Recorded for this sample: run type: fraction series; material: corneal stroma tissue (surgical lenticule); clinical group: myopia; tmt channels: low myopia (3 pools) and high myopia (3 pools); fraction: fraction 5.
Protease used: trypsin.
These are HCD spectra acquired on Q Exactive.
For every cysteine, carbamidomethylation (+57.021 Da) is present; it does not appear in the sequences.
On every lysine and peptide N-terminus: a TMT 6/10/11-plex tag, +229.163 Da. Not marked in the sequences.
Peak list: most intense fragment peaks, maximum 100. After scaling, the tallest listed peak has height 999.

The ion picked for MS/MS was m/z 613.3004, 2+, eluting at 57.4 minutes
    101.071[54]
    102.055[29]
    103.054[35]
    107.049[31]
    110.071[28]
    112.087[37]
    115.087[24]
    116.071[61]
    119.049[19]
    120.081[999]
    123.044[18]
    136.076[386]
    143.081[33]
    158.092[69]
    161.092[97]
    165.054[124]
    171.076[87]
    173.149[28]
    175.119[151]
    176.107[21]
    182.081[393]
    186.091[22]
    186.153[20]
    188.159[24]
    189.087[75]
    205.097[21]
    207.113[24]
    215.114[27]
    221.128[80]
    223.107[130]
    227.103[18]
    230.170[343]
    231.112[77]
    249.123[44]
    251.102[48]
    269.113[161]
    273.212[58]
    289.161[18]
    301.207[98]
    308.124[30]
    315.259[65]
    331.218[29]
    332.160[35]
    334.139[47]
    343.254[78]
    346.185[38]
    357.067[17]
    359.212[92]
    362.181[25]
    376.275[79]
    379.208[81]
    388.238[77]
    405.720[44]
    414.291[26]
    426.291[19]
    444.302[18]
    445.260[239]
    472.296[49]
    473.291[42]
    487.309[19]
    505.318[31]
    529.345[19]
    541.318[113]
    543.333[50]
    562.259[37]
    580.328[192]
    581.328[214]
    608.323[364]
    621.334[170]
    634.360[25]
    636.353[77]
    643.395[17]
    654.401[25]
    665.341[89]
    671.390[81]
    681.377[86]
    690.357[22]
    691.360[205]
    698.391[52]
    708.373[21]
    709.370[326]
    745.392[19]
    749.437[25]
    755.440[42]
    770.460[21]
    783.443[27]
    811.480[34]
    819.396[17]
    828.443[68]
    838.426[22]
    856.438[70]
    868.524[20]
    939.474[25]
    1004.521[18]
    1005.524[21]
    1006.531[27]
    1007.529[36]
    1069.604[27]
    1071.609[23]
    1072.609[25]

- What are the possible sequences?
    ASGYTFTSY, 99%

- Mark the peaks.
  182.081 is y1, 269.113 is y2, 301.207 is b1, 388.238 is b2, 445.260 is b3, 608.323 is b4, 709.370 is b5, 856.438 is b6, 251.102 is y2-H2O, 691.360 is b5-H2O, 838.426 is b6-H2O, 939.474 is b7-H2O, 273.212 is a1, 580.328 is a4, 681.377 is a5, 828.443 is a6, 161.092 is int TS-CO, 171.076 is int TS-H2O, 189.087 is int TS, 221.128 is int TF-CO, 231.112 is int TF-H2O, 249.123 is int TF, 308.124 is int SGY, 120.081 is immonium F, 136.076 is immonium Y, 230.170 is whole tag

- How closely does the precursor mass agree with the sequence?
  Calculated m/z 613.3006 implies an error of -0.3 ppm.

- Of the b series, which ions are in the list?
  b1, b2, b3, b4, b5 and b6.